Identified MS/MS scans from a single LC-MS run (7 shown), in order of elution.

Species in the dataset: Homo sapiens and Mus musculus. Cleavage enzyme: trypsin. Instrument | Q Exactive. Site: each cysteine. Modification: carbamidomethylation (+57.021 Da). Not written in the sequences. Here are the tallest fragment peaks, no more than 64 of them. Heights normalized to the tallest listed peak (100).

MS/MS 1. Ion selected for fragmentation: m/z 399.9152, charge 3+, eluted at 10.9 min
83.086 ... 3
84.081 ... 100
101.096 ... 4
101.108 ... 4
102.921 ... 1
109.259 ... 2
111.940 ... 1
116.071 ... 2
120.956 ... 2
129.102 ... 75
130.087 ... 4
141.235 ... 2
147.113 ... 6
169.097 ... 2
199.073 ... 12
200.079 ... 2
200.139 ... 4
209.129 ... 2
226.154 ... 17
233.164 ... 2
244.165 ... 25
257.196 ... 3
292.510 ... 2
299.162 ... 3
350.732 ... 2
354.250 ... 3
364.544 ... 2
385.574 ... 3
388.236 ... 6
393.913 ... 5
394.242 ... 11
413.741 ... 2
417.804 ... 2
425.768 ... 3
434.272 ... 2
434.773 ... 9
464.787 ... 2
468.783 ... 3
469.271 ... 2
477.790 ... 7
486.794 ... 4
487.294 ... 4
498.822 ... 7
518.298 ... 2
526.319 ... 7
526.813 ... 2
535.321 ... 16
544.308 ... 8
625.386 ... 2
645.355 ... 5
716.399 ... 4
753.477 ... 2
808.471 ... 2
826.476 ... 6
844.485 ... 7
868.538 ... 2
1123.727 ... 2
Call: KPKKATGAATPK
Probability correct: 99%
Close rivals: nothing close
Matched peaks:
83.086 ... 3 "unknown"
84.081 ... 100 "immonium K-NH3"
101.096 ... 4 "unknown"
101.108 ... 4 "a1"
102.921 ... 1 "unknown"
109.259 ... 2 "unknown"
111.940 ... 1 "unknown"
116.071 ... 2 "unknown"
120.956 ... 2 "unknown"
129.102 ... 75 "y1-H2O"
130.087 ... 4 "y1-NH3"
141.235 ... 2 "unknown"
147.113 ... 6 "y1"
169.097 ... 2 "unknown"
199.073 ... 12 "unknown"
200.079 ... 2 "unknown"
200.139 ... 4 "unknown"
209.129 ... 2 "b2-NH3"
226.154 ... 17 "b2"
233.164 ... 2 "b4-NH3²⁺"
244.165 ... 25 "y2"
257.196 ... 3 "unknown"
292.510 ... 2 "unknown"
299.162 ... 3 "unknown"
350.732 ... 2 "unknown"
354.250 ... 3 "b3"
364.544 ... 2 "unknown"
385.574 ... 3 "unknown"
388.236 ... 6 "unknown"
393.913 ... 5 "precursor-H2O³⁺"
394.242 ... 11 "precursor-NH3³⁺"
413.741 ... 2 "y9-H2O²⁺"
417.804 ... 2 "unknown"
425.768 ... 3 "unknown"
434.272 ... 2 "unknown"
434.773 ... 9 "unknown"
464.787 ... 2 "unknown"
468.783 ... 3 "b10-H2O²⁺"
469.271 ... 2 "y5-H2O"
477.790 ... 7 "b10²⁺"
486.794 ... 4 "y10²⁺"
487.294 ... 4 "y10²⁺ iso1"
498.822 ... 7 "unknown"
518.298 ... 2 "unknown"
526.319 ... 7 "b11²⁺"
526.813 ... 2 "y11-NH3²⁺"
535.321 ... 16 "y11²⁺"
544.308 ... 8 "y6"
625.386 ... 2 "unknown"
645.355 ... 5 "y7"
716.399 ... 4 "y8"
753.477 ... 2 "unknown"
808.471 ... 2 "unknown"
826.476 ... 6 "y9-H2O"
844.485 ... 7 "y9"
868.538 ... 2 "unknown"
1123.727 ... 2 "unknown"

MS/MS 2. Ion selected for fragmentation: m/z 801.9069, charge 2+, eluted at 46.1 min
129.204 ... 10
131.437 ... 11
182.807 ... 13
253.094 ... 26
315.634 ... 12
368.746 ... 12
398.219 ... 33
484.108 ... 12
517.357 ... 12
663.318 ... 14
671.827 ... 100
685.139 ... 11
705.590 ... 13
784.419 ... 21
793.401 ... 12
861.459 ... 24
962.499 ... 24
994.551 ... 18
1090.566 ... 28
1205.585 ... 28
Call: FIHDQTSPNPKYR
Probability correct: 90%
Close rivals: nothing close
Matched peaks:
129.204 ... 10 "unknown"
131.437 ... 11 "unknown"
182.807 ... 13 "unknown"
253.094 ... 26 "int(HD)"
315.634 ... 12 "unknown"
368.746 ... 12 "unknown"
398.219 ... 33 "b3"
484.108 ... 12 "unknown"
517.357 ... 12 "unknown"
663.318 ... 14 "y11-NH3²⁺"
671.827 ... 100 "y11²⁺"
685.139 ... 11 "unknown"
705.590 ... 13 "unknown"
784.419 ... 21 "unknown"
793.401 ... 12 "precursor-NH3²⁺"
861.459 ... 24 "y7"
962.499 ... 24 "y8"
994.551 ... 18 "unknown"
1090.566 ... 28 "y9"
1205.585 ... 28 "y10"

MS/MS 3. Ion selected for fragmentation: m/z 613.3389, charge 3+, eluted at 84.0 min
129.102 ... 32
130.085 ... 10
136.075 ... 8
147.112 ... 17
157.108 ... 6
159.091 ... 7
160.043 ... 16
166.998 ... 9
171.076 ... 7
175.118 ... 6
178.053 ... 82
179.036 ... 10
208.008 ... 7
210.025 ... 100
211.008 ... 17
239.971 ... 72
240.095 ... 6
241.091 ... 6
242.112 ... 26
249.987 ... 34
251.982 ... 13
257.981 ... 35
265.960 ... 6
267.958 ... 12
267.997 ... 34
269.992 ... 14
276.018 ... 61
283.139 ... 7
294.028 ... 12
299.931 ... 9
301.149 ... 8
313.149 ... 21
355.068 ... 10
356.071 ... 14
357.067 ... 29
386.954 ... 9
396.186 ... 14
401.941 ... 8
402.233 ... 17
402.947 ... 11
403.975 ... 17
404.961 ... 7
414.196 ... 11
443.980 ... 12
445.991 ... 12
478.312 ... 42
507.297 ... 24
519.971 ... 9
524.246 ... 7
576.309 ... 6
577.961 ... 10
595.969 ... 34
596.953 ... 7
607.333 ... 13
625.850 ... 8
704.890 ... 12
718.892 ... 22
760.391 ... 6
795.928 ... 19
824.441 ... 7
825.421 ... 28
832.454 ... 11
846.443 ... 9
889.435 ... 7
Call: RPGAVATGDIGRVWPGTK
Probability correct: 90%
Close rivals: nothing close
Matched peaks:
129.102 ... 32 "y1-H2O"
130.085 ... 10 "y1-NH3"
136.075 ... 8 "unknown"
147.112 ... 17 "y1"
157.108 ... 6 "unknown"
159.091 ... 7 "immonium W"
160.043 ... 16 "unknown"
166.998 ... 9 "unknown"
171.076 ... 7 "unknown"
175.118 ... 6 "unknown"
178.053 ... 82 "unknown"
179.036 ... 10 "unknown"
208.008 ... 7 "unknown"
210.025 ... 100 "unknown"
211.008 ... 17 "unknown"
239.971 ... 72 "unknown"
240.095 ... 6 "unknown"
241.091 ... 6 "unknown"
242.112 ... 26 "unknown"
249.987 ... 34 "unknown"
251.982 ... 13 "unknown"
257.981 ... 35 "unknown"
265.960 ... 6 "unknown"
267.958 ... 12 "unknown"
267.997 ... 34 "unknown"
269.992 ... 14 "unknown"
276.018 ... 61 "unknown"
283.139 ... 7 "unknown"
294.028 ... 12 "unknown"
299.931 ... 9 "unknown"
301.149 ... 8 "unknown"
313.149 ... 21 "unknown"
355.068 ... 10 "unknown"
356.071 ... 14 "unknown"
357.067 ... 29 "unknown"
386.954 ... 9 "unknown"
396.186 ... 14 "unknown"
401.941 ... 8 "unknown"
402.233 ... 17 "y4"
402.947 ... 11 "unknown"
403.975 ... 17 "unknown"
404.961 ... 7 "unknown"
414.196 ... 11 "unknown"
443.980 ... 12 "unknown"
445.991 ... 12 "unknown"
478.312 ... 42 "unknown"
507.297 ... 24 "y9²⁺"
519.971 ... 9 "unknown"
524.246 ... 7 "unknown"
576.309 ... 6 "unknown"
577.961 ... 10 "unknown"
595.969 ... 34 "unknown"
596.953 ... 7 "unknown"
607.333 ... 13 "precursor-H2O³⁺"
625.850 ... 8 "b13²⁺"
704.890 ... 12 "unknown"
718.892 ... 22 "b14²⁺"
760.391 ... 6 "unknown"
795.928 ... 19 "b16²⁺"
824.441 ... 7 "unknown"
825.421 ... 28 "b9"
832.454 ... 11 "y17-H2O²⁺"
846.443 ... 9 "b17²⁺"
889.435 ... 7 "unknown"

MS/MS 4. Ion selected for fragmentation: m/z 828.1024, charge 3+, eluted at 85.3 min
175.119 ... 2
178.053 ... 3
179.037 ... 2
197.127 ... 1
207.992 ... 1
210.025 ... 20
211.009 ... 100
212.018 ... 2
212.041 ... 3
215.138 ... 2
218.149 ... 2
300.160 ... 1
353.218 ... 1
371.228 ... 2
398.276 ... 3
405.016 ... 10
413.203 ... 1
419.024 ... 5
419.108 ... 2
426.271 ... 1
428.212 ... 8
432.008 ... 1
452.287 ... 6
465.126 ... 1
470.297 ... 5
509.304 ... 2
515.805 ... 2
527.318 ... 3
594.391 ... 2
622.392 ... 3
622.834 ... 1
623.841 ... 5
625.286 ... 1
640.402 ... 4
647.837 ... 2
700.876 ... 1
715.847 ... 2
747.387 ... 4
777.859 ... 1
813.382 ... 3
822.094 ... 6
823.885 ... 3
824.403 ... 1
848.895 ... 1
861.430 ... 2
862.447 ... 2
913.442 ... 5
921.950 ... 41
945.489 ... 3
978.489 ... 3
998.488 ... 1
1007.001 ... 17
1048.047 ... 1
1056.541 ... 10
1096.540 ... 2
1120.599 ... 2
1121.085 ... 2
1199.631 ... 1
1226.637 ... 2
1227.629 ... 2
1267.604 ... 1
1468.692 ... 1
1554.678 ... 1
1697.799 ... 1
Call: ELKVGIPVTDENGNRLGESANAAK
Probability correct: 90%
Close rivals: nothing close
Matched peaks:
175.119 ... 2 "unknown"
178.053 ... 3 "unknown"
179.037 ... 2 "unknown"
197.127 ... 1 "unknown"
207.992 ... 1 "unknown"
210.025 ... 20 "unknown"
211.009 ... 100 "unknown"
212.018 ... 2 "unknown"
212.041 ... 3 "unknown"
215.138 ... 2 "a2"
218.149 ... 2 "y2"
300.160 ... 1 "unknown"
353.218 ... 1 "b3-H2O"
371.228 ... 2 "b3"
398.276 ... 3 "int(LKVG)"
405.016 ... 10 "unknown"
413.203 ... 1 "int(PVTD)"
419.024 ... 5 "unknown"
419.108 ... 2 "unknown"
426.271 ... 1 "unknown"
428.212 ... 8 "unknown"
432.008 ... 1 "unknown"
452.287 ... 6 "b4-H2O"
465.126 ... 1 "unknown"
470.297 ... 5 "b4"
509.304 ... 2 "b5-H2O"
515.805 ... 2 "unknown"
527.318 ... 3 "b5"
594.391 ... 2 "unknown"
622.392 ... 3 "b6-H2O"
622.834 ... 1 "unknown"
623.841 ... 5 "unknown"
625.286 ... 1 "unknown"
640.402 ... 4 "b6"
647.837 ... 2 "unknown"
700.876 ... 1 "unknown"
715.847 ... 2 "y14²⁺"
747.387 ... 4 "y22³⁺"
777.859 ... 1 "unknown"
813.382 ... 3 "unknown"
822.094 ... 6 "precursor-H2O³⁺"
823.885 ... 3 "y16²⁺"
824.403 ... 1 "unknown"
848.895 ... 1 "unknown"
861.430 ... 2 "unknown"
862.447 ... 2 "unknown"
913.442 ... 5 "y18-NH3²⁺"
921.950 ... 41 "y18²⁺"
945.489 ... 3 "unknown"
978.489 ... 3 "y19²⁺"
998.488 ... 1 "y20-NH3²⁺"
1007.001 ... 17 "y20²⁺"
1048.047 ... 1 "unknown"
1056.541 ... 10 "y21²⁺"
1096.540 ... 2 "unknown"
1120.599 ... 2 "unknown"
1121.085 ... 2 "unknown"
1199.631 ... 1 "unknown"
1226.637 ... 2 "unknown"
1227.629 ... 2 "unknown"
1267.604 ... 1 "unknown"
1468.692 ... 1 "unknown"
1554.678 ... 1 "unknown"
1697.799 ... 1 "unknown"

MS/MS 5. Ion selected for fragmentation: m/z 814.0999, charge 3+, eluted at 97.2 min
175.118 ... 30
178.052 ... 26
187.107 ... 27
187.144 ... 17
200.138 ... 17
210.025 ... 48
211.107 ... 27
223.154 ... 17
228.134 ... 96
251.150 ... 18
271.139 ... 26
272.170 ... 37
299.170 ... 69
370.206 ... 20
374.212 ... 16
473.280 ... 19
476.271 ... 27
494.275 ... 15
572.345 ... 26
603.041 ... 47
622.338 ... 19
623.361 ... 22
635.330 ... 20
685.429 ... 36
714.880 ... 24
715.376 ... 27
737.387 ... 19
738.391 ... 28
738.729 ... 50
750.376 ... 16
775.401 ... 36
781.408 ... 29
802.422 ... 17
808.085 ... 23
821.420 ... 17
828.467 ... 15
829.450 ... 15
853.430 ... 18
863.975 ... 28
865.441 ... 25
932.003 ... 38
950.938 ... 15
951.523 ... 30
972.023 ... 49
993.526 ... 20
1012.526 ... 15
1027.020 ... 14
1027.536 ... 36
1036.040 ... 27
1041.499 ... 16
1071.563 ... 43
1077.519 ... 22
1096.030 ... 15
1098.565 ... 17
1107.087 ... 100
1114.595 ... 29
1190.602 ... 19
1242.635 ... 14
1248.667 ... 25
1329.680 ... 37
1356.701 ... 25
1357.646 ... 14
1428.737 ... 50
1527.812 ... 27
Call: VQAAQSEAKVVSQYHELVVQAR
Probability correct: 99%
Close rivals: nothing close
Matched peaks:
175.118 ... 30 "y1"
178.052 ... 26 "unknown"
187.107 ... 27 "int(VS)"
187.144 ... 17 "unknown"
200.138 ... 17 "a2"
210.025 ... 48 "unknown"
211.107 ... 27 "b2-NH3"
223.154 ... 17 "unknown"
228.134 ... 96 "b2"
251.150 ... 18 "unknown"
271.139 ... 26 "int(QAA)"
272.170 ... 37 "unknown"
299.170 ... 69 "b3"
370.206 ... 20 "b4"
374.212 ... 16 "y3"
473.280 ... 19 "y4"
476.271 ... 27 "y8²⁺"
494.275 ... 15 "unknown"
572.345 ... 26 "y5"
603.041 ... 47 "unknown"
622.338 ... 19 "unknown"
623.361 ... 22 "unknown"
635.330 ... 20 "unknown"
685.429 ... 36 "y6"
714.880 ... 24 "y12²⁺"
715.376 ... 27 "y12²⁺ iso1"
737.387 ... 19 "unknown"
738.391 ... 28 "y20³⁺"
738.729 ... 50 "y20³⁺ iso1"
750.376 ... 16 "unknown"
775.401 ... 36 "unknown"
781.408 ... 29 "unknown"
802.422 ... 17 "unknown"
808.085 ... 23 "precursor-H2O³⁺"
821.420 ... 17 "unknown"
828.467 ... 15 "y14²⁺"
829.450 ... 15 "unknown"
853.430 ... 18 "unknown"
863.975 ... 28 "y15²⁺"
865.441 ... 25 "unknown"
932.003 ... 38 "unknown"
950.938 ... 15 "unknown"
951.523 ... 30 "y8"
972.023 ... 49 "y17²⁺"
993.526 ... 20 "unknown"
1012.526 ... 15 "b10"
1027.020 ... 14 "y18-H2O²⁺"
1027.536 ... 36 "y18-NH3²⁺"
1036.040 ... 27 "y18²⁺"
1041.499 ... 16 "unknown"
1071.563 ... 43 "y19²⁺"
1077.519 ... 22 "unknown"
1096.030 ... 15 "unknown"
1098.565 ... 17 "y20-NH3²⁺"
1107.087 ... 100 "y20²⁺"
1114.595 ... 29 "y9"
1190.602 ... 19 "unknown"
1242.635 ... 14 "y10"
1248.667 ... 25 "unknown"
1329.680 ... 37 "y11"
1356.701 ... 25 "unknown"
1357.646 ... 14 "unknown"
1428.737 ... 50 "y12"
1527.812 ... 27 "y13"

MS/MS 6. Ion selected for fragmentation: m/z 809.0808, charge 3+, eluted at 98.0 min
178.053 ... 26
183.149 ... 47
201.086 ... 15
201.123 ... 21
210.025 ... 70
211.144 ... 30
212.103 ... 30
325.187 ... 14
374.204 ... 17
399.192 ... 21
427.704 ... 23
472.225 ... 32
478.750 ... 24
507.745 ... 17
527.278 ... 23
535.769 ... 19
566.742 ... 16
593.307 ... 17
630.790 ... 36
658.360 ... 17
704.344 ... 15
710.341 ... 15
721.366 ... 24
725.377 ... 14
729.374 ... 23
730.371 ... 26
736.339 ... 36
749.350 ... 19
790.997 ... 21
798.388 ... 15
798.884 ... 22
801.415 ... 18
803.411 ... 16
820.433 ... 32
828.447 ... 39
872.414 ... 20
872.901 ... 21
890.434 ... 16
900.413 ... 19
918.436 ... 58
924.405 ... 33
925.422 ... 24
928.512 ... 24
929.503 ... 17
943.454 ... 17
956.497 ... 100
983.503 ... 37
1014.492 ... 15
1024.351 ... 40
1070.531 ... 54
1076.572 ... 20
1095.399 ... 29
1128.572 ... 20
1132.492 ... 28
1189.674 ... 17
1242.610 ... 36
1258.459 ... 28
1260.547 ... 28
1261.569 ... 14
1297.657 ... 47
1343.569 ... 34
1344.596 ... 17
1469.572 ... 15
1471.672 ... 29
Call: EVDRMVSTPIGGLSYVQGCTKK
Probability correct: 90%
Close rivals: nothing close
Matched peaks:
178.053 ... 26 "unknown"
183.149 ... 47 "unknown"
201.086 ... 15 "unknown"
201.123 ... 21 "a2"
210.025 ... 70 "unknown"
211.144 ... 30 "unknown"
212.103 ... 30 "unknown"
325.187 ... 14 "int(PIGG)"
374.204 ... 17 "unknown"
399.192 ... 21 "unknown"
427.704 ... 23 "unknown"
472.225 ... 32 "unknown"
478.750 ... 24 "unknown"
507.745 ... 17 "unknown"
527.278 ... 23 "unknown"
535.769 ... 19 "y9²⁺"
566.742 ... 16 "unknown"
593.307 ... 17 "y5"
630.790 ... 36 "unknown"
658.360 ... 17 "unknown"
704.344 ... 15 "y6-NH3"
710.341 ... 15 "unknown"
721.366 ... 24 "y6"
725.377 ... 14 "unknown"
729.374 ... 23 "unknown"
730.371 ... 26 "unknown"
736.339 ... 36 "unknown"
749.350 ... 19 "unknown"
790.997 ... 21 "unknown"
798.388 ... 15 "unknown"
798.884 ... 22 "unknown"
801.415 ... 18 "unknown"
803.411 ... 16 "unknown"
820.433 ... 32 "y7"
828.447 ... 39 "unknown"
872.414 ... 20 "unknown"
872.901 ... 21 "unknown"
890.434 ... 16 "a8"
900.413 ... 19 "unknown"
918.436 ... 58 "b8"
924.405 ... 33 "unknown"
925.422 ... 24 "unknown"
928.512 ... 24 "unknown"
929.503 ... 17 "unknown"
943.454 ... 17 "unknown"
956.497 ... 100 "unknown"
983.503 ... 37 "y8"
1014.492 ... 15 "unknown"
1024.351 ... 40 "unknown"
1070.531 ... 54 "y9"
1076.572 ... 20 "unknown"
1095.399 ... 29 "unknown"
1128.572 ... 20 "b10"
1132.492 ... 28 "unknown"
1189.674 ... 17 "unknown"
1242.610 ... 36 "b12"
1258.459 ... 28 "unknown"
1260.547 ... 28 "unknown"
1261.569 ... 14 "unknown"
1297.657 ... 47 "y12"
1343.569 ... 34 "unknown"
1344.596 ... 17 "unknown"
1469.572 ... 15 "unknown"
1471.672 ... 29 "unknown"

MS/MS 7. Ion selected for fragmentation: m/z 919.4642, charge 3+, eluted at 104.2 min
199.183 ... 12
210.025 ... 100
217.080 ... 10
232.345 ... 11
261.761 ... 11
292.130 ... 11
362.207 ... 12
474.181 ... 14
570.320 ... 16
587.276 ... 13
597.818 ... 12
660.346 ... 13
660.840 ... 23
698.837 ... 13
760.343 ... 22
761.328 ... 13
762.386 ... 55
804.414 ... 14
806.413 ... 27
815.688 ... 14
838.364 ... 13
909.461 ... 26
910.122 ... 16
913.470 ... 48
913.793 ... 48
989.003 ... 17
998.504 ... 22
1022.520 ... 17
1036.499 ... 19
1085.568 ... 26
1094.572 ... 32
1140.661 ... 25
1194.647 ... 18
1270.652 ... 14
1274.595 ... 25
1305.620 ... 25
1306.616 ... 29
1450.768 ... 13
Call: SEEQLKEEGIEYKVGKFPFAANSR
Probability correct: 90%
Close rivals: nothing close
Matched peaks:
199.183 ... 12 "unknown"
210.025 ... 100 "unknown"
217.080 ... 10 "b2"
232.345 ... 11 "unknown"
261.761 ... 11 "unknown"
292.130 ... 11 "unknown"
362.207 ... 12 "unknown"
474.181 ... 14 "b4"
570.320 ... 16 "unknown"
587.276 ... 13 "b5"
597.818 ... 12 "unknown"
660.346 ... 13 "unknown"
660.840 ... 23 "unknown"
698.837 ... 13 "unknown"
760.343 ... 22 "unknown"
761.328 ... 13 "unknown"
762.386 ... 55 "y7"
804.414 ... 14 "unknown"
806.413 ... 27 "unknown"
815.688 ... 14 "unknown"
838.364 ... 13 "unknown"
909.461 ... 26 "y8"
910.122 ... 16 "unknown"
913.470 ... 48 "precursor-H2O³⁺"
913.793 ... 48 "precursor-NH3³⁺"
989.003 ... 17 "b17-H2O²⁺"
998.504 ... 22 "unknown"
1022.520 ... 17 "unknown"
1036.499 ... 19 "unknown"
1085.568 ... 26 "y19²⁺"
1094.572 ... 32 "y10"
1140.661 ... 25 "unknown"
1194.647 ... 18 "unknown"
1270.652 ... 14 "y22²⁺"
1274.595 ... 25 "unknown"
1305.620 ... 25 "unknown"
1306.616 ... 29 "unknown"
1450.768 ... 13 "unknown"